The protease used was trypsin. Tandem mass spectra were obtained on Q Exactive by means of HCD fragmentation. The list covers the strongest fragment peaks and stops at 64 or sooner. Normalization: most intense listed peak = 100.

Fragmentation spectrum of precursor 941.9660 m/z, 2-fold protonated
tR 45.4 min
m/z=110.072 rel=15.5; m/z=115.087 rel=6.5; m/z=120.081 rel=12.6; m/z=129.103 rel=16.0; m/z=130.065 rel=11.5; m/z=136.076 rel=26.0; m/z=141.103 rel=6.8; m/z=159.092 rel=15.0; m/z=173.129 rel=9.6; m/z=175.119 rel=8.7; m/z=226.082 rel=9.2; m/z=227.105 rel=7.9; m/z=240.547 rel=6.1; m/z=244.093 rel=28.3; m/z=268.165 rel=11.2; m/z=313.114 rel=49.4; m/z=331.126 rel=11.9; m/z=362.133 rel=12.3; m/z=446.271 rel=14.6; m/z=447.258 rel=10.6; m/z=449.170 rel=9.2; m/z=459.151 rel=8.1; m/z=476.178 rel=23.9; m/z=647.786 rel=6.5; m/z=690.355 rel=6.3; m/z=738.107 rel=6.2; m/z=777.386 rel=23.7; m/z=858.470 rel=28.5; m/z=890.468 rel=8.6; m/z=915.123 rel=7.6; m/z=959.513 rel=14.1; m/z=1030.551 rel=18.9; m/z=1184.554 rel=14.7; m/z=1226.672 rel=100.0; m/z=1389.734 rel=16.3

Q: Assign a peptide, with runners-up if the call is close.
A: NESYYPVATPLSDVATR (confidence 99%)

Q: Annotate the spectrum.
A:
- 175.119: y1 +R
- 446.271: y4 +VAT
- 858.470: y8
- 959.513: y9 +T
- 1030.551: y10 +A
- 1226.672: y12 +PV
- 1389.734: y13 +Y
- 244.093: b2 +NE
- 331.126: b3 +S
- 226.082: b2-H2O
- 313.114: b3-H2O
- 476.178: b4-H2O
- 268.165: internal PVA
- 136.076: immonium Y

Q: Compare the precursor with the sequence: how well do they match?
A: The calculated value is m/z 941.9627, and the resulting error is +3.5 ppm.

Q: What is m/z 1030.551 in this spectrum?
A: It is y10 at m/z 1030.551: the last 10 residues (ATPLSDVATR), charge 1+.

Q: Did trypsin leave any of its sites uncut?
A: Zero missed sites.

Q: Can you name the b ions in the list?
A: b2 and b3.